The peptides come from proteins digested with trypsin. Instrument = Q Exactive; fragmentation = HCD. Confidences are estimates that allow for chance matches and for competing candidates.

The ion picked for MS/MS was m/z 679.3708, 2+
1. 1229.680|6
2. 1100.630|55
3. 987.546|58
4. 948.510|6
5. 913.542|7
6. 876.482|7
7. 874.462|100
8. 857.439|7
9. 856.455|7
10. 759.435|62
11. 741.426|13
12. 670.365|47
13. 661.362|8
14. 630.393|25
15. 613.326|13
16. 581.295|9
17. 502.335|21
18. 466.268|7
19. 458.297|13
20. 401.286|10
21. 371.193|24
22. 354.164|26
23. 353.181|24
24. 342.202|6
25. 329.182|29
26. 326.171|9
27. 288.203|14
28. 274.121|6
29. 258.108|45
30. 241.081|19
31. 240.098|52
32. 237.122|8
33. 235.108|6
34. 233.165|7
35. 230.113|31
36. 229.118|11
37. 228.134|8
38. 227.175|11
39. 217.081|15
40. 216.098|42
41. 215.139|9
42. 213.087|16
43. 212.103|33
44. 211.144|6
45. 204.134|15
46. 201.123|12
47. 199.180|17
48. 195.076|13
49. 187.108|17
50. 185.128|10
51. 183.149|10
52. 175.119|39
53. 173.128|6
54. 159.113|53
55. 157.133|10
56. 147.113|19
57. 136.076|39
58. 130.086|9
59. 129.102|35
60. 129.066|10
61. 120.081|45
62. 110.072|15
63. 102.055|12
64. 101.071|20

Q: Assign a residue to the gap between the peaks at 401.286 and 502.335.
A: Between the peaks lies a gap of 101.049, matching threonine (T), for which the residue mass is 101.048.

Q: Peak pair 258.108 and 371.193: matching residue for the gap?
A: That is a gap of 113.085, so it matches leucine or isoleucine (L/I) (residue mass 113.084).

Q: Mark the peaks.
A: a1 = 101.07, E immonium = 102.06, y1 = 175.12, int LL-CO = 199.18, int LD-CO = 201.12, int TL = 215.14, int LL = 227.18, int LD = 229.12, a2 = 230.11, b2-H2O = 240.10, b2-NH3 = 241.08, b2 = 258.11, y2 = 288.20, int LLD = 342.20, b3-H2O = 353.18, b3-NH3 = 354.16, b3 = 371.19, y3 = 401.29, b4-H2O = 466.27, y4 = 502.34, b5-H2O = 581.30, y5 = 630.39, p-H2O 2+ = 670.37, y6-H2O = 741.43, y6 = 759.44, y7-H2O = 856.46, y7-NH3 = 857.44, y7 = 874.46, y8 = 987.55, y9 = 1100.63, y10 = 1229.68

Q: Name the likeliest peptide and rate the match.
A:
#1 QELLDEQTLLR 99%

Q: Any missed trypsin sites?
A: It has none.

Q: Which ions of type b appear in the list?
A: b2 and b3.